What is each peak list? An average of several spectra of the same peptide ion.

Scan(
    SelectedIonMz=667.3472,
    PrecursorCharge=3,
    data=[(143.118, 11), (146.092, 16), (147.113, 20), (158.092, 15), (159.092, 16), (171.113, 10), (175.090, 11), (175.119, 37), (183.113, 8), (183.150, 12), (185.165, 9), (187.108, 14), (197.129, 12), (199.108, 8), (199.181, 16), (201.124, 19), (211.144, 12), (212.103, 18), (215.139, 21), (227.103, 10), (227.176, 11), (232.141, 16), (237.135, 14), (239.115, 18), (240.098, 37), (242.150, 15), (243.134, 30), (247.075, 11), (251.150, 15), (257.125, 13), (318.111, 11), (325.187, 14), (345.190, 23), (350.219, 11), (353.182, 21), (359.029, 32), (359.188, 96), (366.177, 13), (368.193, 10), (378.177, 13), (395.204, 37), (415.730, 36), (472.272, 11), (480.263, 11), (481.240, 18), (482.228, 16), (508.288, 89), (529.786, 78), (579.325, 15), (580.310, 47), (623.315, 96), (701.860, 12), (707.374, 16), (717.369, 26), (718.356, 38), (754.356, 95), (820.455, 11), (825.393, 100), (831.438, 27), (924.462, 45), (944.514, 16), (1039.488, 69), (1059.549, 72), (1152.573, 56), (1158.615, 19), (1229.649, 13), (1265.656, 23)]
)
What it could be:
1) QQLEVHLLDVAMDLYGR [confident]
Formula: C88H142N24O27S | Order not fixed by the main ion series: L3-V5
What each peak is:
- 175.119: y_1
- 232.141: y_2
- 395.204: y_3
- 508.288: y_4
- 623.315: y_5
- 754.356: y_6
- 825.393: y_7
- 924.462: y_8
- 1039.488: y_9
- 1152.573: y_10
- 1265.656: y_11
- 701.860: y_12²⁺
- 257.125: b_2
- 368.193: b_6²⁺
- 158.092: y_1-NH3
- 378.177: y_3-NH3
- 239.115: b_2-H2O
- 240.098: b_2-NH3
- 353.182: b_3-NH3
- 481.240: b_4-H2O
- 482.228: b_4-NH3
- 580.310: b_5-H2O
- 717.369: b_6-H2O
- 718.356: b_6-NH3
- 359.188: b_6-H2O²⁺
- 831.438: b_7-NH3
- 415.730: b_7-H2O²⁺
- 944.514: b_8-NH3
- 472.272: b_8-H2O²⁺
- 1059.549: b_9-NH3
- 529.786: b_9-H2O²⁺
- 1158.615: b_10-NH3
- 579.325: b_10-H2O²⁺
- 1229.649: b_11-NH3
- 143.118: int. VA-CO
- 171.113: int. VA
- 199.181: int. LL-CO
- 215.139: int. LE-CO
- 227.176: int. LL
- 237.135: int. VH
- 242.150: int. QL
- 243.134: int. LE
- 247.075: int. MD
- 251.150: int. HL
- 318.111: int. AMD
- 350.219: int. VHL
- 366.177: int. EVH

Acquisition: The biological source of the sample is Escherichia coli. Peptides were fragmented with HCD.